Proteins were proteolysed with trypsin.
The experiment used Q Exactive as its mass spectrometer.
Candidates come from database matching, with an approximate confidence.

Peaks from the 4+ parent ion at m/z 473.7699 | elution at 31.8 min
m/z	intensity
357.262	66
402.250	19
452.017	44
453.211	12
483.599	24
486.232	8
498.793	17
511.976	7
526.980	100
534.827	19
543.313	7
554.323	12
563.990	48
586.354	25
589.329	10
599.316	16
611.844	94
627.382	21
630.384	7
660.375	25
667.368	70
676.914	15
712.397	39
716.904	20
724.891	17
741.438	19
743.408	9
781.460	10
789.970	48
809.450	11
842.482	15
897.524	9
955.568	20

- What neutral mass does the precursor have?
  Take the m/z, subtract 1.00728, multiply what remains by 4, and you get 1891.050 Da.

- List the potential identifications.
  #1 SPEPEVK[Carbamidomethyl]ILVDRDPIK (confidence 90%)

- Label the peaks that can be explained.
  [(526.98, "y13+++"), (789.97, "y13++"), (627.38, "y10++"), (955.57, "y8"), (534.83, "y9++"), (741.44, "y12++"), (676.91, "y11++"), (842.48, "y7"), (781.46, "y13-NH3++"), (743.41, "y6"), (486.23, "int VDRD")]

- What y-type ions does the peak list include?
  y6, y7, y8, y9, y10, y11, y12 and y13.

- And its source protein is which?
  Photosystem I P700 chlorophyll a apoprotein A1 (psaA, P56766), residues 5 to 20.

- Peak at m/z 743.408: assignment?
  At m/z 743.408 the ion is y6, which denotes the last 6 residues (DRDPIK), charge 1+.

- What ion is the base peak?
  Ion: y13+++. m/z: 526.980. Corresponds to the last 13 residues (PEVKILVDRDPIK), charge 3+.